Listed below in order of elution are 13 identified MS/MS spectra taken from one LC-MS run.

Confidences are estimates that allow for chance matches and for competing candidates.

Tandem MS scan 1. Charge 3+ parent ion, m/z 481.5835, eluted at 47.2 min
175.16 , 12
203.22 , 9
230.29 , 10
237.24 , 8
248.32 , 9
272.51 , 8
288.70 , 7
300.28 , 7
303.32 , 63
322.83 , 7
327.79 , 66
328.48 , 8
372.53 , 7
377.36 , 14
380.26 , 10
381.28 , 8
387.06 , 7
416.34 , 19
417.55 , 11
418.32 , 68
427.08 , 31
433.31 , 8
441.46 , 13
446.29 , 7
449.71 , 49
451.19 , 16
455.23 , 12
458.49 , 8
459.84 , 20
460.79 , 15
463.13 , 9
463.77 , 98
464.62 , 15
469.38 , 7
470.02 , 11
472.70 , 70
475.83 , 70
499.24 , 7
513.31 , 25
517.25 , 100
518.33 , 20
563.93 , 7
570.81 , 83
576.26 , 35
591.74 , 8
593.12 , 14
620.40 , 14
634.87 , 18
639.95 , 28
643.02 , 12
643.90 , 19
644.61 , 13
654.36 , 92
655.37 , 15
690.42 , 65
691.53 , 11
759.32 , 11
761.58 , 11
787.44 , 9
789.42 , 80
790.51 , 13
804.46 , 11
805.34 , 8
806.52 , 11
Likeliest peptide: [+229.1629]-SVC[+57.0215]NVHVDAGR
Match probability: 0.99
PTMs: a TMT 6/10/11-plex tag on the N-terminus and carbamidomethylation on C3 | Bonds covered: 9 of 10 | Source protein: F-box domain-containing protein (PAPYR_4263, A0ABQ8UM63) | Taxon: Paratrimastix pyriformis | Residues whose order the peaks leave open: A9-G10
Annotation:
175.16 y1 +R
303.32 y3 +AG
418.32 y4 +D
517.25 y5 +V
654.36 y6 +H
327.79 y6++
377.36 y7++ +V
563.93 y10++ +VC[+57.0215]N
416.34 b2 +[+229.1629]-SV
576.26 b3 +C[+57.0215]
690.42 b4 +N
789.42 b5 +V
463.77 b6++ +H
513.31 b7++ +V
570.81 b8++ +D
634.87 b10++ +AG
499.24 y5-H2O
475.83 prec-H2O+++
518.33 y5 isotope
655.37 y6 isotope
691.53 b4 isotope
790.51 b5 isotope

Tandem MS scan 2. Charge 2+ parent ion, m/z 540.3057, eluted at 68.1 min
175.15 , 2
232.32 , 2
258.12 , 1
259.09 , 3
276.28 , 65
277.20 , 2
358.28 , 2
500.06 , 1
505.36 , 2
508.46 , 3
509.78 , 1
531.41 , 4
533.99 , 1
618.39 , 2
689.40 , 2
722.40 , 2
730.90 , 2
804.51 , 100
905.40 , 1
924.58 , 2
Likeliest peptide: [+229.1629]-QFLADTR
Match probability: 0.99
PTMs: a TMT 6/10/11-plex tag on the N-terminus | Bonds covered: 6 of 6 | Source protein: WASH complex subunit 5 (PAPYR_7328, A0ABQ8UDC0) | Taxon: Paratrimastix pyriformis | Residues whose order the peaks leave open: none
Annotation:
175.15 y1 +R
276.28 y2 +T
358.28 b1 +[+229.1629]-Q
505.36 b2 +F
618.39 b3 +L
689.40 b4 +A
804.51 b5 +D
259.09 y2-NH3
531.41 prec-H2O++

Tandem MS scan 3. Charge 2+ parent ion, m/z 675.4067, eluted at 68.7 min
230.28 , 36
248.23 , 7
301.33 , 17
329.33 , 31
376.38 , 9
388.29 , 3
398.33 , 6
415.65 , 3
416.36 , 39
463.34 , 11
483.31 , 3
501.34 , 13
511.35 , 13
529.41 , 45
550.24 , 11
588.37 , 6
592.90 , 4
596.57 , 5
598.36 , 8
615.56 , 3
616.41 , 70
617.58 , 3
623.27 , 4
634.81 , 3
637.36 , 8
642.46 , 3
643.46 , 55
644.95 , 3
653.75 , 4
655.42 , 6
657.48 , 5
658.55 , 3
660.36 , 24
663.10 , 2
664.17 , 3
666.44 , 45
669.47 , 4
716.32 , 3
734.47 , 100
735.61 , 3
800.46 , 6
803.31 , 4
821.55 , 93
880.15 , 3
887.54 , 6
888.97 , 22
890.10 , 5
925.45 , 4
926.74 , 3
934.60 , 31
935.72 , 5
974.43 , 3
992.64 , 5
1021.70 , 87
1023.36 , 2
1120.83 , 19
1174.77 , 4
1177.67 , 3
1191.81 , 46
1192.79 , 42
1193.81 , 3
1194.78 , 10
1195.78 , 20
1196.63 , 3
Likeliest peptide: [+229.1629]-VSISPSSSK[+229.1629]
Match probability: 0.99
PTMs: a TMT 6/10/11-plex tag on the N-terminus and a TMT 6/10/11-plex tag on K9 | Bonds covered: 8 of 8 | Source protein: Nodal modulator 3 (PAPYR_3891, A0ABQ8UQM5) | Taxon: Paratrimastix pyriformis | Residues whose order the peaks leave open: none
Annotation:
376.38 y1 +K[+229.1629]
463.34 y2 +S
550.24 y3 +S
637.36 y4 +S
734.47 y5 +P
821.55 y6 +S
934.60 y7 +I
1021.70 y8 +S
329.33 b1 +[+229.1629]-V
416.36 b2 +S
529.41 b3 +I
616.41 b4 +S
800.46 b6 +PS
887.54 b7 +S
398.33 b2-H2O
511.35 b3-H2O
598.36 b4-H2O
301.33 a1
388.29 a2
501.34 a3
666.44 prec-H2O++
617.58 b4 isotope
735.61 y5 isotope
935.72 y7 isotope

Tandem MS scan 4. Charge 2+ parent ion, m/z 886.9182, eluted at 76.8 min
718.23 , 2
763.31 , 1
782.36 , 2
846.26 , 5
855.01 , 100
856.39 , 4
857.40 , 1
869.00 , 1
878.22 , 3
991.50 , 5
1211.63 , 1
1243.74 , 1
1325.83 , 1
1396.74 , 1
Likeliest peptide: [+229.1629]-M[+15.9949]ANGYPMPSSYGPR
Match probability: 0.90
PTMs: a TMT 6/10/11-plex tag on the N-terminus and oxidation on M1 | Bonds covered: 1 of 13 | Source protein: Polyadenylate-binding protein (PAPYR_3454, A0ABQ8UML7) | Taxon: Paratrimastix pyriformis | Residues whose order the peaks leave open: M1-Y5, P6-R14
Annotation:
991.50 y9
782.36 b5
878.22 prec-H2O++

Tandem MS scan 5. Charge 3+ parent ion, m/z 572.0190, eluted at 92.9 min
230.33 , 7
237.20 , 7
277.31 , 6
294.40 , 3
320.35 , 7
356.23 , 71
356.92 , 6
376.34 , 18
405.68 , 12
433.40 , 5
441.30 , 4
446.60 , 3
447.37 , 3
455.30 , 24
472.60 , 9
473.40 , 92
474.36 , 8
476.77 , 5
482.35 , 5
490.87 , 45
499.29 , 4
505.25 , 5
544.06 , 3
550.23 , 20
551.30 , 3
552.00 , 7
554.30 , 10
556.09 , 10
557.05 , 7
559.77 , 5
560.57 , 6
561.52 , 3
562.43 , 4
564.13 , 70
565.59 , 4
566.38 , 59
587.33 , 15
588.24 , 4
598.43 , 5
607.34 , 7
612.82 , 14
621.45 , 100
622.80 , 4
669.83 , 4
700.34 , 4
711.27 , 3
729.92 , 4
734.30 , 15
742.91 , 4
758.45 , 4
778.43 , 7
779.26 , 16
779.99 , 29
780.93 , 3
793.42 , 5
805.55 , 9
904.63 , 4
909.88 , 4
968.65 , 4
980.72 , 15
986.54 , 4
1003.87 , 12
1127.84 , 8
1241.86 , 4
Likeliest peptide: [+229.1629]-LRPDVVAFNPK[+229.1629]
Match probability: 0.99
PTMs: a TMT 6/10/11-plex tag on the N-terminus and a TMT 6/10/11-plex tag on K11 | Bonds covered: 8 of 10 | Source protein: Duf1000 Domain of Thioredoxin-Li 1 (PAPYR_4076, A0ABQ8UNG1) | Taxon: Paratrimastix pyriformis | Residues whose order the peaks leave open: L1-R2, P3-D4
Annotation:
376.34 y1 +K[+229.1629]
473.40 y2 +P
587.33 y3 +N
294.40 y3++
734.30 y4 +F
805.55 y5 +A
904.63 y6 +V
1003.87 y7 +V
499.29 b2 +[+229.1629]-LR
356.23 b4++ +PD
405.68 b5++ +V
980.72 b7 +VA
490.87 b7++
1127.84 b8 +F
564.13 b8++
1241.86 b9 +N
621.45 b9++
455.30 b6++ or y2-H2O
612.82 b9-H2O++ or b9-NH3++
566.38 prec-H2O+++
474.36 y2 isotope
588.24 y3 isotope

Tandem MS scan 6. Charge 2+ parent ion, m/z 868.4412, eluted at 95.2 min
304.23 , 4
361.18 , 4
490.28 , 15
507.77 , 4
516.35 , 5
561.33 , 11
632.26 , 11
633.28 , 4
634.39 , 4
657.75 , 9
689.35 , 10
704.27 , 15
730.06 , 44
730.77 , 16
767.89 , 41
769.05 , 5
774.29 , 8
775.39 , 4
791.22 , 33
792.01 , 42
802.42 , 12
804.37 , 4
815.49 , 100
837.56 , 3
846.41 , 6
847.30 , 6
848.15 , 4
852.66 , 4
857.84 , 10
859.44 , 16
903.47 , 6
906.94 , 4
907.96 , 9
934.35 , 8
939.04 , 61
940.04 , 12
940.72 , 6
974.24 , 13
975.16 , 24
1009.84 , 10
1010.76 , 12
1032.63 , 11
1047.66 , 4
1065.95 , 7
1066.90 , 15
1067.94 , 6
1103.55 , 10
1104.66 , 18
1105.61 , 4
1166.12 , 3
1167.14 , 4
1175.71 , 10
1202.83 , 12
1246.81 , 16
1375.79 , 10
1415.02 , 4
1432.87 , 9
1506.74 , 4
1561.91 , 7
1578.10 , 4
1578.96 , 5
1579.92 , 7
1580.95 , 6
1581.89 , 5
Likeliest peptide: [+229.1629]-MEAAGLTEAVTEER
Match probability: 0.99
PTMs: a TMT 6/10/11-plex tag on the N-terminus | Bonds covered: 12 of 13 | Source protein: ABC transporter F family member 1 (PAPYR_3329, A0ABQ8UQK7) | Taxon: Paratrimastix pyriformis | Residues whose order the peaks leave open: T11-E12
Annotation:
304.23 y2 +ER
704.27 y6
934.35 y8 +TE
1047.66 y9 +L
1104.66 y10 +G
1175.71 y11 +A
1246.81 y12 +A
1375.79 y13 +E
361.18 b1 +[+229.1629]-M
490.28 b2 +E
561.33 b3 +A
632.26 b4 +A
689.35 b5 +G
802.42 b6 +L
903.47 b7 +T
1032.63 b8 +E
1103.55 b9 +A
1202.83 b10 +V
1432.87 b12 +TE
1561.91 b13 +E
516.35 y4-H2O
774.29 a6
859.44 prec-H2O++
1105.61 y10 isotope

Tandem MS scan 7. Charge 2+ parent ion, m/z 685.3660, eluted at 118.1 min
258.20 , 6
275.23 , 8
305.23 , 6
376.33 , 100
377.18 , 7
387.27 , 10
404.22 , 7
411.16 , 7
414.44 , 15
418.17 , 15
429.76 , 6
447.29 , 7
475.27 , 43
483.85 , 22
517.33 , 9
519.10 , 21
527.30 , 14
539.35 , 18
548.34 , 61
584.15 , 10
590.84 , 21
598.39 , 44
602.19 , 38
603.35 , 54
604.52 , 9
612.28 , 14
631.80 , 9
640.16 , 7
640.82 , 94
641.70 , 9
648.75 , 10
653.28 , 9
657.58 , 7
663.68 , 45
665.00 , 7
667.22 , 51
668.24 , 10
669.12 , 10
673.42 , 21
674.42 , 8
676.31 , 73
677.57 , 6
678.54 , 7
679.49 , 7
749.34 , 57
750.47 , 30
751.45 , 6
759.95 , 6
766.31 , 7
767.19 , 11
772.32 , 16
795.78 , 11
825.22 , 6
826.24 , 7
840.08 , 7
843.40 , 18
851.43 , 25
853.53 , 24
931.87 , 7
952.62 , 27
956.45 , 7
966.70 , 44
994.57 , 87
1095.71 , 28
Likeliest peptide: [+42.0106]-M[+15.9949]DLTTFQVK[+229.1629]
Match probability: 0.99
PTMs: acetylation on the N-terminus, oxidation on M1 and a TMT 6/10/11-plex tag on K9 | Bonds covered: 7 of 8 | Source protein: Ubiquitin-activating enzyme E1 1 (PAPYR_214, A0ABQ8UWM5) | Taxon: Paratrimastix pyriformis | Residues whose order the peaks leave open: T5-F6
Annotation:
376.33 y1 +K[+229.1629]
475.27 y2 +V
603.35 y3 +Q
851.43 y5 +TF
952.62 y6 +T
590.84 y8++ +DL
305.23 b2 +[+42.0106]-M[+15.9949]D
418.17 b3 +L
519.10 b4 +T
767.19 b6 +TF
994.57 b8 +QV
602.19 b5-H2O
749.34 b6-H2O
676.31 prec-H2O++
377.18 y1 isotope
604.52 y3 isotope

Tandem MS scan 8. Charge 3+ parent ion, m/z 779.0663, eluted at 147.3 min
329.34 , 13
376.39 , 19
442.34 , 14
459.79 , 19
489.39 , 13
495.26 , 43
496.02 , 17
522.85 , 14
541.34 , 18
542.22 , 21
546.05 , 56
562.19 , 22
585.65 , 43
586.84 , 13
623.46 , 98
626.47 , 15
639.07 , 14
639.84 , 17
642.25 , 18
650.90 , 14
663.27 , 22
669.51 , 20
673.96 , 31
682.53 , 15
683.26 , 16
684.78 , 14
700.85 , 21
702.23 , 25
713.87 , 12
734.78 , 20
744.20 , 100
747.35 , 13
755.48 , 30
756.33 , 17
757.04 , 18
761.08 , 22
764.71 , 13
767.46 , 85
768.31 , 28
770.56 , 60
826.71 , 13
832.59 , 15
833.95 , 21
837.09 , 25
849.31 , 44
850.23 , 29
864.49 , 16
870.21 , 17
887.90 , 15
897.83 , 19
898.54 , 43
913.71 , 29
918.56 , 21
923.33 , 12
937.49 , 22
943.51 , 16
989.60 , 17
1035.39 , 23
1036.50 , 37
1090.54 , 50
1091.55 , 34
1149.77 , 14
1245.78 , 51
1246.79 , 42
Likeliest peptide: [+229.1629]-VLPSEYATPLWWTEEER
Match probability: 0.99
PTMs: a TMT 6/10/11-plex tag on the N-terminus | Bonds covered: 10 of 16 | Source protein: Histone-lysine N-methyltransferase SETD3 (PAPYR_3915, A0ABQ8UM27) | Taxon: Paratrimastix pyriformis | Residues whose order the peaks leave open: V1-L2, P3-S4, P9-L10, E14-R17
Annotation:
562.19 y4
663.27 y5 +T
849.31 y6 +W
1035.39 y7 +W
623.46 y9++ +PL
673.96 y10++ +T
442.34 b2 +[+229.1629]-VL
626.47 b4 +PS
755.48 b5 +E
918.56 b6 +Y
989.60 b7 +A
495.26 b7++
1090.54 b8 +T
546.05 b8++
650.90 b10++ +PL
744.20 b11++ +W
837.09 b12++ +W
887.90 b13++ +T
756.33 b5 isotope
850.23 y6 isotope
1091.55 b8 isotope

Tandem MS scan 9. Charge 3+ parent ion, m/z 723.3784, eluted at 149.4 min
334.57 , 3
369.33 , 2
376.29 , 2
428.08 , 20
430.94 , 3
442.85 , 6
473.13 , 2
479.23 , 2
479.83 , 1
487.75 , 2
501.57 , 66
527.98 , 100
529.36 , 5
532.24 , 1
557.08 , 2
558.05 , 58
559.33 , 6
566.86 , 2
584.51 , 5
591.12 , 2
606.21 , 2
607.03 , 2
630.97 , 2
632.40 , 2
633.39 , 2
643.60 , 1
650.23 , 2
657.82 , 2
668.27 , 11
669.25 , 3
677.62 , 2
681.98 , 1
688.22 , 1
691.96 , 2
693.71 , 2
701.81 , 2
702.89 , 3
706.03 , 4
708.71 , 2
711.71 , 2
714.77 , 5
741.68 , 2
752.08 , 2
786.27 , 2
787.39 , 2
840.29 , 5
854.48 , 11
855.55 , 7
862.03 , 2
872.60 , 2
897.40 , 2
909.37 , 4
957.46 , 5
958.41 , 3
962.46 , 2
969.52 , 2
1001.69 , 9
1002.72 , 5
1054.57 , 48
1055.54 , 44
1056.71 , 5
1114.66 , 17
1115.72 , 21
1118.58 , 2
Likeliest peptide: [+229.1629]-AGGGPVWFLPPPGDIDMGR
Match probability: 0.90
PTMs: a TMT 6/10/11-plex tag on the N-terminus | Bonds covered: 6 of 18 | Source protein: F-box domain-containing protein (PAPYR_10428, A0ABQ8U5X7) | Taxon: Paratrimastix pyriformis | Residues whose order the peaks leave open: A1-V6, P12-R19
Annotation:
430.94 y8++
957.46 y9 +P
1054.57 y10 +P
527.98 y10++
584.51 y11++ +L
657.82 y12++ +F
668.27 b6
854.48 b7 +W
428.08 b7++
1001.69 b8 +F
501.57 b8++
1114.66 b9 +L
558.05 b9++
669.25 b6 isotope
855.55 b7 isotope
958.41 y9 isotope
1002.72 b8 isotope

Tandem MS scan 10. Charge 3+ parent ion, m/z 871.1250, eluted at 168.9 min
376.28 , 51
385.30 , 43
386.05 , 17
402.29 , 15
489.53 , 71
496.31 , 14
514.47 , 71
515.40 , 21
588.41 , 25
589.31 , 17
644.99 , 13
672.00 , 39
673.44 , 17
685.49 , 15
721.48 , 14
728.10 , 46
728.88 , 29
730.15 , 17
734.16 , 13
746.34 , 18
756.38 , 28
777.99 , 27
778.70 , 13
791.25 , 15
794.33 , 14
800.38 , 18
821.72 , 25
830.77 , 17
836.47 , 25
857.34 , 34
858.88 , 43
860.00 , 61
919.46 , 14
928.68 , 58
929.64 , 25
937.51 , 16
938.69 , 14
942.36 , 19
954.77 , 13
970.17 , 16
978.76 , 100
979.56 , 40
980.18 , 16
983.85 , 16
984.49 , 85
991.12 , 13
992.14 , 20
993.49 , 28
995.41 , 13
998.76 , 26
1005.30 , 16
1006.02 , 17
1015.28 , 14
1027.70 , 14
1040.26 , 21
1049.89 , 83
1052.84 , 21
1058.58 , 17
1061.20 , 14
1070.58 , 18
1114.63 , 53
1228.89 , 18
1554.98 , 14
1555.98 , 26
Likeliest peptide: [+229.1629]-MYFPTASEADLVSLTELEPLR
Match probability: 0.90
PTMs: a TMT 6/10/11-plex tag on the N-terminus | Bonds covered: 10 of 20 | Source protein: Metallo-beta-lactamase domain-containing protein (PAPYR_3047, A0ABQ8UNP2) | Taxon: Paratrimastix pyriformis | Residues whose order the peaks leave open: M1-A6, E8-D10, L11-V12, P19-R21
Annotation:
385.30 y3 +PLR
514.47 y4 +E
756.38 y6 +EL
857.34 y7 +T
836.47 y15++
1027.70 b7
672.00 b10++ +EAD
777.99 b12++ +LV
821.72 b13++ +S
928.68 b15++ +LT
993.49 b16++ +E
1049.89 b17++ +L
919.46 b15-H2O++
496.31 a2 or y4-H2O
728.10 b11++ or y13++
515.40 y4 isotope

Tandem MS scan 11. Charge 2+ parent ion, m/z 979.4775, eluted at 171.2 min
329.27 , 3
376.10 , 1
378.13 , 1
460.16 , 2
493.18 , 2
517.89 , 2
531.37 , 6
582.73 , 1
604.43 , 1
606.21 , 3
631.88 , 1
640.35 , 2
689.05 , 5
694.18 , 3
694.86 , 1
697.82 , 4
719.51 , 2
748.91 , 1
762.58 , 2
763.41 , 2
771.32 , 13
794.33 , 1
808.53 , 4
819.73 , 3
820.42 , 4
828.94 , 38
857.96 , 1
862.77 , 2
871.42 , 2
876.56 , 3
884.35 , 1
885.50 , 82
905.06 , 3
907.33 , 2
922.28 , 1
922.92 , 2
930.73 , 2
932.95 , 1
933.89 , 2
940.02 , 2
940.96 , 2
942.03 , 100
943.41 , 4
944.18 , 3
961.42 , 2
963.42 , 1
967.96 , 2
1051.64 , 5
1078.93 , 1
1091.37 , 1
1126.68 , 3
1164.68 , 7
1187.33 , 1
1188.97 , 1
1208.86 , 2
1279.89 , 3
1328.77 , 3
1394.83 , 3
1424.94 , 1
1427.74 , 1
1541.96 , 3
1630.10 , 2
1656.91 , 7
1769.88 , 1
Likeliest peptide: [+229.1629]-VMAYNNELDDFDLLG
Match probability: 0.90
PTMs: a TMT 6/10/11-plex tag on the N-terminus | Bonds covered: 10 of 14 | Source protein: U3 small nucleolar ribonucleoprotein IMP3 (PAPYR_6780, A0ABQ8UEH6) | Taxon: Paratrimastix pyriformis | Residues whose order the peaks leave open: Y4-N5, N6-E7, L13-G15
Annotation:
329.27 b1 +[+229.1629]-V
460.16 b2 +M
531.37 b3 +A
808.53 b5 +YN
1051.64 b7 +NE
1164.68 b8 +L
1279.89 b9 +D
1394.83 b10 +D
1541.96 b11 +F
1656.91 b12 +D

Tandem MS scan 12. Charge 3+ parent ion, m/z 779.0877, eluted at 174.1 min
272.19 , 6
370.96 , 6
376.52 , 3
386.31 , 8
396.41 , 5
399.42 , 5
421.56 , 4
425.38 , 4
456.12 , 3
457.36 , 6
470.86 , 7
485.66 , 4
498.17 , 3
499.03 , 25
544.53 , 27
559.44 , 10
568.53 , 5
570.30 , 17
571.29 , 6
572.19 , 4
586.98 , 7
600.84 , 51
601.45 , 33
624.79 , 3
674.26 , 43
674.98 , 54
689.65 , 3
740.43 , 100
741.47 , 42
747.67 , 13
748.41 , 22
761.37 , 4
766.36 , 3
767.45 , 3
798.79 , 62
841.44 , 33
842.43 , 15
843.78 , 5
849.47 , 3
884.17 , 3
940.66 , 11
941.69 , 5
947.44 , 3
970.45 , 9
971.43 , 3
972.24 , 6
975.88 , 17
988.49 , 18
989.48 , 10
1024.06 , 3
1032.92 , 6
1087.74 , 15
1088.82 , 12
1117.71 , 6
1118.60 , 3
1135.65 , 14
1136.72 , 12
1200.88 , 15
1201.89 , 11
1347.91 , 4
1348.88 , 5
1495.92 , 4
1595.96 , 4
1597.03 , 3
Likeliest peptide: [+229.1629]-VQIPLC[+57.0215]FIFFTPADANPR
Match probability: 0.99
PTMs: a TMT 6/10/11-plex tag on the N-terminus and carbamidomethylation on C6 | Bonds covered: 9 of 17 | Source protein: Glia maturation factor beta (PAPYR_7412, A0ABQ8UG72) | Taxon: Paratrimastix pyriformis | Residues whose order the peaks leave open: V1-I3, P4-C6, P12-A15, P17-R18
Annotation:
272.19 y2 +PR
386.31 y3 +N
740.43 y7
370.96 y7++
841.44 y8 +T
421.56 y8++
988.49 y9 +F
1135.65 y10 +F
568.53 y10++
624.79 y11++ +I
570.30 b3 +[+229.1629]-VQI
940.66 b6 +PLC[+57.0215]
1087.74 b7 +F
544.53 b7++
1200.88 b8 +I
600.84 b8++
1347.91 b9 +F
674.26 b9++
748.41 b10++ +F
1595.96 b11 +T
798.79 b11++
975.88 b15++
970.45 y9-H2O
1117.71 y10-H2O
559.44 y10-H2O++
571.29 b3 isotope
741.47 y7 isotope
842.43 y8 isotope
941.69 b6 isotope
971.43 y9-H2O isotope
989.48 y9 isotope
1088.82 b7 isotope
1136.72 y10 isotope
1201.89 b8 isotope
1597.03 b11 isotope

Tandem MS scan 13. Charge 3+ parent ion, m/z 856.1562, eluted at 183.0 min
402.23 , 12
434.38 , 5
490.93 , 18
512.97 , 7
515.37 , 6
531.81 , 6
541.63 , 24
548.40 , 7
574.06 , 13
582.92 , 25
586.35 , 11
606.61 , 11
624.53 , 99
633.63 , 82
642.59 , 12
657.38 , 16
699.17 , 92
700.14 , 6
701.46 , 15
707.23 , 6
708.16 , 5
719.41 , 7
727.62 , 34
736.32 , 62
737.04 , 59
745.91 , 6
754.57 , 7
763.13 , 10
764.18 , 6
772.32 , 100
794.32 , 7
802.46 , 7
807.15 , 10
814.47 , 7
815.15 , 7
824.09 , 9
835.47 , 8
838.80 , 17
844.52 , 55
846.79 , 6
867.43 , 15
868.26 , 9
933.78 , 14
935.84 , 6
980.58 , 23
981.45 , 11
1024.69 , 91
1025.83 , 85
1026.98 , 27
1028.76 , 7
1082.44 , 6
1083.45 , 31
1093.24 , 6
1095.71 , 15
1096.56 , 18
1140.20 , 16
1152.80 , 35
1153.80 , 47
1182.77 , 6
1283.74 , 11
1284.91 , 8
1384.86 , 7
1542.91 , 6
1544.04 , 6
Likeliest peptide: [+229.1629]-LQADPILTTTMGAPLLDAILNR
Match probability: 0.99
PTMs: a TMT 6/10/11-plex tag on the N-terminus | Bonds covered: 14 of 21 | Source protein: Uncharacterized protein (PAPYR_4826, A0ABQ8UMR1) | Taxon: Paratrimastix pyriformis | Residues whose order the peaks leave open: L1-D4, P14-L15, L20-R22
Annotation:
402.23 y3 +LNR
515.37 y4 +I
586.35 y5 +A
701.46 y6 +D
814.47 y7 +L
1024.69 y9 +PL
512.97 y9++
1095.71 y10 +A
548.40 y10++
1152.80 y11 +G
642.59 y12++ +M
1384.86 y13 +T
657.38 b4
754.57 b5 +P
867.43 b6 +I
980.58 b7 +L
490.93 b7++
1182.77 b9 +TT
736.32 b12++ +TMG
1542.91 b13 +A
772.32 b13++
933.78 b16++ +PLL
1083.45 b19++ +DAI
699.17 b11-H2O++
727.62 b12-H2O++
763.13 b13-H2O++
1283.74 y12 or b10
868.26 b6 isotope
981.45 b7 isotope
1544.04 b13 isotope

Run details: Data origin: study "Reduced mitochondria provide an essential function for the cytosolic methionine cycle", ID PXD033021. The sample comes from Paratrimastix pyriformis. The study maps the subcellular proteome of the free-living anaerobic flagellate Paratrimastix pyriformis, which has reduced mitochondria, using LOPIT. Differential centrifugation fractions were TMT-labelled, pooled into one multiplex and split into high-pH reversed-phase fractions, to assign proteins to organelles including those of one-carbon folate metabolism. Protease: trypsin. The peptide ions were fragmented by CID; the mass spectrometer was Orbitrap Fusion. Expect fragment mass errors of up to 0.5 m/z.